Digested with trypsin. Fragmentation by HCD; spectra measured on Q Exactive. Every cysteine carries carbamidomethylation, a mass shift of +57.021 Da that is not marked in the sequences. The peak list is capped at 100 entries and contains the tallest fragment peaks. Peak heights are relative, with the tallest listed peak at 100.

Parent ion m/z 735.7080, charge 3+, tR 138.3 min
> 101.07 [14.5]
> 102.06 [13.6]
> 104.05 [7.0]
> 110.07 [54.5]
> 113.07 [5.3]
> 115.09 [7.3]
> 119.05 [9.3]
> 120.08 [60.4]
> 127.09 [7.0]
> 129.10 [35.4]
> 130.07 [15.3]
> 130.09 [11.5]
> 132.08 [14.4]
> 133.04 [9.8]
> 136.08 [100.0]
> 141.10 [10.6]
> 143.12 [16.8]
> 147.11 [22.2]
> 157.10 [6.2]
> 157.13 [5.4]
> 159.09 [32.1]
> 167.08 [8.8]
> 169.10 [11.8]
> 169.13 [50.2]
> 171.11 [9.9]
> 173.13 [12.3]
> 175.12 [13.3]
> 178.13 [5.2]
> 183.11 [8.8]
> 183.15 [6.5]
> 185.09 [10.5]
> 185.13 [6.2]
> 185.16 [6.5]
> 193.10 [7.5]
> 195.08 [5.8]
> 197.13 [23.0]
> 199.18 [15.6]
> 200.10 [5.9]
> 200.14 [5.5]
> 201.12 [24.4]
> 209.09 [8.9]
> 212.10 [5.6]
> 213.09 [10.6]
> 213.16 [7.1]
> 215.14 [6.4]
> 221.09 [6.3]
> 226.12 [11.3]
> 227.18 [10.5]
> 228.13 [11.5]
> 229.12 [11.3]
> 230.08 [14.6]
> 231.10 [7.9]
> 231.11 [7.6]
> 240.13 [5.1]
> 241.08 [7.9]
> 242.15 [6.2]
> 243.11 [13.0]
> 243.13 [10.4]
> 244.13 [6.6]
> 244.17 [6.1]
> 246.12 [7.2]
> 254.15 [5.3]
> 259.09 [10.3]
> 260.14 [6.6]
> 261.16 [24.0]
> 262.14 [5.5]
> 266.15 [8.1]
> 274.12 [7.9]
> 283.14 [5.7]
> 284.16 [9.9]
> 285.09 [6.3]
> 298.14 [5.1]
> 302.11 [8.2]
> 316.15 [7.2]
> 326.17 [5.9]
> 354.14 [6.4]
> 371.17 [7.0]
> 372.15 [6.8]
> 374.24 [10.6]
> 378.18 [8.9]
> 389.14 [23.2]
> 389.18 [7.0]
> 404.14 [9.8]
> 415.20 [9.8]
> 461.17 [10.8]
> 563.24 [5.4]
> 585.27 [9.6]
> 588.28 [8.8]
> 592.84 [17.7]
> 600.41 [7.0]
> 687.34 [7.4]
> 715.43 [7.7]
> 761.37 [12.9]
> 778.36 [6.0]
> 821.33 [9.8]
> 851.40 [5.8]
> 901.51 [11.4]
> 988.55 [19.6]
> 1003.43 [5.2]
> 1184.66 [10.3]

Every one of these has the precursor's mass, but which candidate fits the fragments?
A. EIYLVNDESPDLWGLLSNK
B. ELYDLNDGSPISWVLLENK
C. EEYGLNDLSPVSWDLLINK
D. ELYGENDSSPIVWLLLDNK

Answer: C
Tally of matched b and y ions: 3 for A, 6 for B, 12 for C and 6 for D.

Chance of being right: 99%
Matched peaks:
147.11 → y1
261.16 → y2
374.24 → y3
244.17 → y4^2
600.41 → y5
715.43 → y6
901.51 → y7
988.55 → y8
1184.66 → y10
592.84 → y10^2
259.09 → b2
821.33 → b7
129.10 → y1-H2O
130.09 → y1-NH3
244.13 → y2-NH3
241.08 → b2-H2O
404.14 → b3-H2O
461.17 → b4-H2O
1003.43 → b9-H2O
102.06 → a1
231.10 → a2
266.15 → int(SPV-H2O)
284.16 → int(SPV)
298.14 → int(DLS-H2O)
316.15 → int(DLS)
389.14 → int(SWD)
415.20 → int(WDL)
585.27 → int(PVSWD)
136.08 → immonium Y
159.09 → immonium W